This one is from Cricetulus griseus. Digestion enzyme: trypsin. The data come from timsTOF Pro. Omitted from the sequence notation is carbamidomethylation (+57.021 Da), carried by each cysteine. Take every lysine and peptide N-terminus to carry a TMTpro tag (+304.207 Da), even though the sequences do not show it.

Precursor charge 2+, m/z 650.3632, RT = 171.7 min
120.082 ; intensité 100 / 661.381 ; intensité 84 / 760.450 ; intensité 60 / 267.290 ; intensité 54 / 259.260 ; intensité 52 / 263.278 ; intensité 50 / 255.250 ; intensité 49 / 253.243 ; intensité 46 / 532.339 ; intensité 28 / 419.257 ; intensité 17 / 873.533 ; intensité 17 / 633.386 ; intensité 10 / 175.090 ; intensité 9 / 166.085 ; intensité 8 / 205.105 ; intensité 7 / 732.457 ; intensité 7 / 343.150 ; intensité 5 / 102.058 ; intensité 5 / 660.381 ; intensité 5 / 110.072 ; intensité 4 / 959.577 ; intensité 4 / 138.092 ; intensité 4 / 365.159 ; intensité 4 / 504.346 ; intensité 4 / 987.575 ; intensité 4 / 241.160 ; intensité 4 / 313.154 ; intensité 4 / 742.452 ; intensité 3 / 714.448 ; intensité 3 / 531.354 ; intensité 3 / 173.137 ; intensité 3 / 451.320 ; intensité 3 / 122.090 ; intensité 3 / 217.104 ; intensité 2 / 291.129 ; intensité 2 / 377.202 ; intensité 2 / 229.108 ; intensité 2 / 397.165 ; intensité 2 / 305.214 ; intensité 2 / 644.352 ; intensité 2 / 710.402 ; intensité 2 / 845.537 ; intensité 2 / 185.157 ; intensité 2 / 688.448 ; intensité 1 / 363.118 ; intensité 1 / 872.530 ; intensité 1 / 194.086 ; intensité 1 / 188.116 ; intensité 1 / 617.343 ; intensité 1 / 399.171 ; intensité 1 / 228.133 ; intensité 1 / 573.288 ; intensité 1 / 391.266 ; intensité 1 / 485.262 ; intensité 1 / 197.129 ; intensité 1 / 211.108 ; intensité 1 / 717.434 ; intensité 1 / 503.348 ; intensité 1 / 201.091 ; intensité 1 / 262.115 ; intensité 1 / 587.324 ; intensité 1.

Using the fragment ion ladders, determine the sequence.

Charge 2+ and m/z 650.3632 put the neutral mass of the precursor at 1298.712 Da.

Take a proton (1.007) as the start and read the b series from the N-terminus:
b1 419.257: +418.250 = N with the terminal +304.21
b2 532.339: +113.082 = L/I
b3 661.381: +129.042 = E
b4 760.450: +99.069 = V
b5 873.533: +113.083 = L/I
b6 987.575: +114.042 = N
The gap from the last b ion to the whole peptide (MH+, less water) is 294.13, which corresponds to a mass that would fit F + F

The steps fix NLEVLN<gap 294.13>, where a mass stands for residues that they leave open. L is written for L/I.

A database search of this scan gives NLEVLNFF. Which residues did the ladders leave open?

FF weighs 294.137, for the gap of 294.13.
The peptide's calculated mass is 1298.720 Da.

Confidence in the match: 99%
What each peak is: 120.08: imm. F | 166.09: y(1) | 228.13: int LN | 262.12: int NF | 305.21: tag ion | 313.15: y(2) | 419.26: b(1) | 504.35: a(2) | 532.34: b(2) | 633.39: a(3) | 644.35: b(3)-NH3 | 661.38: b(3) | 732.46: a(4) | 760.45: b(4) | 845.54: a(5) | 873.53: b(5) | 959.58: a(6) | 987.58: b(6)